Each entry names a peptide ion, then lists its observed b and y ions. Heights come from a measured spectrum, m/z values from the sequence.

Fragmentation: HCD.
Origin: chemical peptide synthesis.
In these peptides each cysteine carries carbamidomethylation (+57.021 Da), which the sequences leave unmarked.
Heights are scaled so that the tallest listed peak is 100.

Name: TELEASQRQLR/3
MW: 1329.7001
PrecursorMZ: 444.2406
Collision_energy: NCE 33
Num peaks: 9
175.119 8 y1
231.098 17 b2
288.203 1 y2
394.230 3 y6++
416.262 2 y3
429.749 25 y7++
494.270 30 y8++
550.812 100 y9++
615.333 22 y10++

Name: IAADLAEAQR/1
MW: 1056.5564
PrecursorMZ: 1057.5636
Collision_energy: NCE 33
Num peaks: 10
175.119 11 y1
185.128 33 b2
371.193 100 b4
374.215 78 y3
484.277 78 b5
574.294 22 y5
684.356 56 b7
687.378 100 y6
873.442 78 y8
944.480 11 y9

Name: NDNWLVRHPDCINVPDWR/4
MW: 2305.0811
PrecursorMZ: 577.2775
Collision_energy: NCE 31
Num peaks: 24
175.119 6 y1
230.077 7 b2
287.143 33 y4++
344.120 4 b3
361.198 100 y2
469.879 2 b11+++
470.219 2 y11+++
476.225 15 y3
518.260 2 b8++
530.199 3 b4
573.278 89 y4
578.611 1 b14+++
624.299 9 b10++
643.283 2 b5
672.346 5 y5
704.315 30 b11++
704.825 20 y11++
760.857 22 b12++
786.389 3 y6
817.878 49 b13++
867.412 4 b14++
898.453 4 b7
899.473 1 y7
1035.512 8 b8

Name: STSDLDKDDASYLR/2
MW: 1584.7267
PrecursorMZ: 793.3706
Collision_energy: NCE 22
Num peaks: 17
175.119 16 y1
391.146 28 b4
504.230 27 b5
598.301 56 y10++
609.336 100 y5
619.257 54 b6
655.815 34 y11++
699.331 95 y12++
724.362 45 y6
747.352 13 b7
749.855 14 y13++
839.389 71 y7
862.379 39 b8
967.484 89 y8
977.406 65 b9
1082.511 72 y9
1411.622 10 b13

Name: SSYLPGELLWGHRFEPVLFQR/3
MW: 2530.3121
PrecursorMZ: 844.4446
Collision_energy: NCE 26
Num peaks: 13
338.135 16 b3
451.219 3 b4
693.375 2 y11++
759.451 2 y6
786.415 4 y12++
842.957 2 y13++
899.499 3 y14++
964.021 1 y15++
992.531 4 y16++
1041.058 79 y17++
1041.544 100 b18++
1097.600 5 y18++
1179.131 1 y19++

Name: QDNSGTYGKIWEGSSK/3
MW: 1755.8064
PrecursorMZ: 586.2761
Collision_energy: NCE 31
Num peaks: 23
147.113 12 y1
234.145 17 y2
244.093 12 b2
321.177 7 y3
347.164 5 y6++
358.136 1 b3
378.198 40 y4
403.706 5 y7++
467.753 9 y8++
496.264 24 y9++
507.241 43 y5
577.796 51 y10++
628.320 22 y11++
656.830 62 y12++
693.320 100 y6
700.346 45 y13++
757.368 27 y14++
805.858 6 b15++
806.404 57 y7
814.881 23 y15++
934.499 7 y8
991.521 27 y9
1154.584 8 y10

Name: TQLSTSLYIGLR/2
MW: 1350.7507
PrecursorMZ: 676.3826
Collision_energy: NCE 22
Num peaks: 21
175.119 4 y1
230.114 100 b2
288.203 2 y2
343.198 36 b3
345.224 20 y3
430.230 10 b4
458.309 11 y4
531.277 4 b5
561.830 4 y10++
618.309 2 b6
621.372 24 y5
625.859 5 y11++
731.393 3 b7
734.456 21 y6
821.488 25 y7
894.457 3 b8
922.536 23 y8
1007.541 4 b9
1009.568 64 y9
1122.652 92 y10
1177.646 3 b11

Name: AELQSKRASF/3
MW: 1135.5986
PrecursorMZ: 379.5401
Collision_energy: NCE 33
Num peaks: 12
166.086 19 y1
201.087 14 b2
253.118 6 y2
348.195 5 y6++
407.233 1 b7++
412.225 9 y7++
468.767 19 y8++
480.257 15 y4
533.288 7 y9++
608.352 18 y5
695.383 100 y6
823.442 41 y7

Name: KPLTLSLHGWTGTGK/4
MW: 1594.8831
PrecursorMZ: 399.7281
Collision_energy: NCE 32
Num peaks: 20
147.113 38 y1
204.134 42 y2
226.155 38 b2
305.182 31 y3
339.239 34 b3
362.203 46 y4
422.209 74 y8++
440.287 100 b4
445.777 5 b8++
463.251 15 y5
474.287 8 b9++
478.751 5 y9++
522.267 34 y10++
553.371 9 b5
578.809 4 y11++
640.403 4 b6
649.330 11 y6
706.352 55 y7
753.487 7 b7
843.411 12 y8

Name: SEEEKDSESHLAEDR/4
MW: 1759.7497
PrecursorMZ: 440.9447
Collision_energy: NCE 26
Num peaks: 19
175.119 16 y1
217.082 62 b2
290.146 19 y2
346.124 5 b3
370.688 16 y6++
414.204 35 y7++
419.188 16 y3
429.537 16 y11+++
472.551 16 y12+++
478.725 5 y8++
490.226 84 y4
515.566 100 y13+++
522.241 38 y9++
558.580 70 y14+++
579.755 49 y10++
603.310 51 y5
643.802 16 y11++
708.323 5 y12++
827.401 3 y7

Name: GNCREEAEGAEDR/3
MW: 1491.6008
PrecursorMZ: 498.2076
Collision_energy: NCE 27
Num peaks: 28
172.072 9 b2
175.119 7 y1
245.616 4 y4++
274.127 4 y5++
290.146 14 y2
309.127 1 b5++
338.648 3 y6++
373.648 5 b6++
374.167 3 y7++
409.167 9 b7++
419.188 22 y3
473.688 8 b8++
488.203 3 b4
490.226 16 y4
502.199 3 b9++
537.717 1 b10++
547.247 100 y5
581.260 7 y10++
617.246 5 b5
661.276 33 y11++
676.290 35 y6
718.297 2 y12++
746.289 19 b6
747.327 18 y7
817.326 23 b7
876.369 2 y8
946.368 6 b8
1003.390 2 b9

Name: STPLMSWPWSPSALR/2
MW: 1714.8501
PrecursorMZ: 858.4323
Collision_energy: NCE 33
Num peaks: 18
175.119 5 y1
189.087 2 b2
286.140 3 b3
399.224 7 b4
457.248 2 y8++
530.264 2 b5
543.325 9 y5
550.288 2 y9++
617.296 1 b6
630.357 7 y6
764.392 4 y13++
816.436 7 y7
913.489 100 y8
1099.568 19 y9
1186.600 29 y10
1317.641 16 y11
1430.725 3 y12
1527.778 3 y13

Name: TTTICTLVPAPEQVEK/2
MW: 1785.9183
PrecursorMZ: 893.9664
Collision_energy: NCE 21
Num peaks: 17
276.155 1 y2
304.150 1 b3
417.234 2 b4
577.265 2 b5
678.313 1 b6
685.853 2 y12++
729.378 6 y6
742.395 1 y13++
791.397 6 b7
800.415 1 y7
890.465 20 b8
897.468 100 y8
996.536 22 y9
1058.555 2 b10
1109.620 5 y10
1210.668 5 y11
1370.698 7 y12